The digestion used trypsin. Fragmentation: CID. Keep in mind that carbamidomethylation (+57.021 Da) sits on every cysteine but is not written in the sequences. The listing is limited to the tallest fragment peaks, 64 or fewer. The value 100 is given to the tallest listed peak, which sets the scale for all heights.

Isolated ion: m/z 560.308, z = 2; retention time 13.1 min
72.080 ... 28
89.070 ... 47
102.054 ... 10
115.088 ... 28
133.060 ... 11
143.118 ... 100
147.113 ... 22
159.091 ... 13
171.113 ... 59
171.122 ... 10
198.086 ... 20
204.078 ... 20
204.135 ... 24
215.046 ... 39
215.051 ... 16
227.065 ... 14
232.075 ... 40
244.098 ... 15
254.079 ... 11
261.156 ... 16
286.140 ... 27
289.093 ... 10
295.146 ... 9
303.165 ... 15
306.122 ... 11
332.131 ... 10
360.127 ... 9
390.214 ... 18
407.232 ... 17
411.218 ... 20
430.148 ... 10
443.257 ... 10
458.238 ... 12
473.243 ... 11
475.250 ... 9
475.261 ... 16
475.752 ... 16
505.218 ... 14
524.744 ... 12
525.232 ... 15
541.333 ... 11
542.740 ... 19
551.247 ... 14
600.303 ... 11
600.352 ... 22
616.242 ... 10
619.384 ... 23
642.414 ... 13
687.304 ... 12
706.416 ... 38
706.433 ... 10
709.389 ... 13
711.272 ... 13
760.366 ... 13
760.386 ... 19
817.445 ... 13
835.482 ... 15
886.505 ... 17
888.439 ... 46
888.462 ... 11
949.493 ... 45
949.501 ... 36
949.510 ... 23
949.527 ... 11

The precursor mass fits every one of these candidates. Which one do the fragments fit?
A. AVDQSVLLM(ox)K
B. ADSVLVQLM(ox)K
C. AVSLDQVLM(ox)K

(A)
Matched ions (b and y): 9 for A, 2 for B and 5 for C.

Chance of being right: 99%
Fragment ions: 147.113 -> y1, 407.232 -> y3, 619.384 -> y5, 706.416 -> y6, 949.501 -> y8, 475.250 -> y8^2, 171.113 -> b2, 286.140 -> b3, 600.303 -> b6, 642.414 -> y6-CH4SO, 817.445 -> y7-NH3, 443.257 -> y8-CH4SO^2, 143.118 -> a2, 72.080 -> immonium V